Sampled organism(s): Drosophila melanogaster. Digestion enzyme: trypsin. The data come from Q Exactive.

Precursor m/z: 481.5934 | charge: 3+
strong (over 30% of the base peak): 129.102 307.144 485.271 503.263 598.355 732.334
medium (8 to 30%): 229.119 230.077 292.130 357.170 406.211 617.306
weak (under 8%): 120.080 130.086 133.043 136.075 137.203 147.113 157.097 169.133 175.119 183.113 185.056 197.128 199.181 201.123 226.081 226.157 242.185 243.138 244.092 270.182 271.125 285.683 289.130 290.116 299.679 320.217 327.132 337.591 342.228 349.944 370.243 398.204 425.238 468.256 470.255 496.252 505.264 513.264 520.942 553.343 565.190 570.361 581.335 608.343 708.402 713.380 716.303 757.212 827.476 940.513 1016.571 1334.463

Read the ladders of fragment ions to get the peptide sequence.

Precursor m/z 481.5934, charge 3+, neutral mass 1441.758 Da.

From a start of water plus a proton (19.018), the y ions read from the C-terminal end:
y1 147.113: +128.095 = K
y2 307.144: +160.031 = C(+57.02)
y3 406.211: +99.067 = V
y4 503.263: +97.052 = P
y5 617.306: +114.043 = N
y6 732.334: +115.028 = D
From the final y ion to the full peptide (MH+): 710.43 = a gap, left open

b series, read from the N-terminus, beginning at a proton (1.007):
b2 242.185: +241.178 = a gap consistent with K + L/I
b3 370.243: +128.058 = Q
b4 485.271: +115.028 = D
b5 598.355: +113.084 = L/I
b(n) 940.513: +342.158 = a gap, left open

From b 598.355, y 732.334 and the neutral mass: 113.08 = L/I

These steps get as far as <gap 241.178>QDLLDNPVC[Carbamidomethyl]K, leaving the gaps open. Mass does not tell L from I, so L stands for either.

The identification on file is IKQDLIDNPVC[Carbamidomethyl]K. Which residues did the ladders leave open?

- IK: calculated 241.179, observed 241.178
The whole peptide comes to 1441.760 Da, against 1441.758 measured.

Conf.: 99%
Interpreted peaks:
- 503.263: y4
- 129.102: y1-H2O
- 307.144: y2
- 598.355: b5
- 732.334: y6
- 485.271: b4
- 617.306: y5
- 406.211: y3
- 230.077: internal-DN
- 229.119: internal-DL
- 370.243: b3
- 147.113: y1
- 289.130: y2-H2O
- 197.128: internal-PV
- 242.185: b2
- 244.092: internal-QD
- 940.513: b8
- 201.123: internal-DL-CO
- 130.086: y1-NH3
- 133.043: immonium C(cam)
- 290.116: y2-NH3
- 169.133: internal-PV-CO
- 570.361: a5
- 299.679: b5++
- 327.132: internal-DNP
- 581.335: b5-NH3
- 243.138: b4++